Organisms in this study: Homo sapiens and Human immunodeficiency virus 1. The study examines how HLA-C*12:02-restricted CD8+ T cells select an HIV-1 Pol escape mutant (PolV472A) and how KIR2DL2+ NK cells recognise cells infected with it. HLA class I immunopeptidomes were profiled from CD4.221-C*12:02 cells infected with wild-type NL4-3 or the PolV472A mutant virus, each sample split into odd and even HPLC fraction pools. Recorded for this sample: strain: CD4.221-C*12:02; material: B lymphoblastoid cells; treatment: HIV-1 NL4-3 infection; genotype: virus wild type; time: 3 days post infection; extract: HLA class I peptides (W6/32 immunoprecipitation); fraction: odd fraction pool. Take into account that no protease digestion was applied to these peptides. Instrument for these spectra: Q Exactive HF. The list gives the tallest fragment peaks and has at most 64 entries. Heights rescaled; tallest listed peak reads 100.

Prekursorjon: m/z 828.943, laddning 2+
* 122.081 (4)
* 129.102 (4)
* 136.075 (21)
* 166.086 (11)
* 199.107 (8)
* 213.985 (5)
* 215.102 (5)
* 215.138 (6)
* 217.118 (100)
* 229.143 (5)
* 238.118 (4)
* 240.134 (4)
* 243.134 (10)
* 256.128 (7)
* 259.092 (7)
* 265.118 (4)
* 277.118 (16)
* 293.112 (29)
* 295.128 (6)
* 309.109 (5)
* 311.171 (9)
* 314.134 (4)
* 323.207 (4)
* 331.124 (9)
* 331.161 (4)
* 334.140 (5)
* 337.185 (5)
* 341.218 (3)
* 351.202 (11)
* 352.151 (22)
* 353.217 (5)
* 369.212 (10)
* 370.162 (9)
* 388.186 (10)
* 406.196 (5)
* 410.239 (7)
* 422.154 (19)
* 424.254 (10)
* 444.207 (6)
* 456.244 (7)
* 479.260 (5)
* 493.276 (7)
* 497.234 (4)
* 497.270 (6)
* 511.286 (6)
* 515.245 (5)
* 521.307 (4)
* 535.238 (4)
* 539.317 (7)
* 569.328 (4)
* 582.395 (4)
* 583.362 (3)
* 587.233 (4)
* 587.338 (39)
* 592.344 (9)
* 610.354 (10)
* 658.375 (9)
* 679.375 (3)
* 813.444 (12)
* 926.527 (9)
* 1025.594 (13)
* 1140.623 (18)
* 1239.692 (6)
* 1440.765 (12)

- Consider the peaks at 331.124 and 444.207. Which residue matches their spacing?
  The step is 113.083; leucine or isoleucine (L/I) has residue mass 113.084 and matches it.

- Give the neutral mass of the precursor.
  Applying (m/z − 1.00728) × 2 yields 1655.871 Da.

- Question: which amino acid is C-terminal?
  Threonine, written T.

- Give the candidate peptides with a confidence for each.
  SDQLAGKILVDVSNPT
Est. probability: 99%

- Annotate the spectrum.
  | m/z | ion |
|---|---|
| 217.118 | y2 +PT |
| 331.161 | y3 +N |
| 331.124 | b3 +SDQ |
| 444.207 | b4 +L |
| 515.245 | b5 +A |
| 813.444 | b8 +GKI |
| 926.527 | b9 +L |
| 1025.594 | b10 +V |
| 1140.623 | b11 +D |
| 1239.692 | b12 +V |
| 1440.765 | b14 +SN |
| 199.107 | y2-H2O |
| 314.134 | y3-NH3 |
| 497.234 | b5-H2O |

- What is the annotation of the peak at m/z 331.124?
  The ion observed at m/z 331.124 is b3. It represents the first 3 residues (SDQ), charge 1+.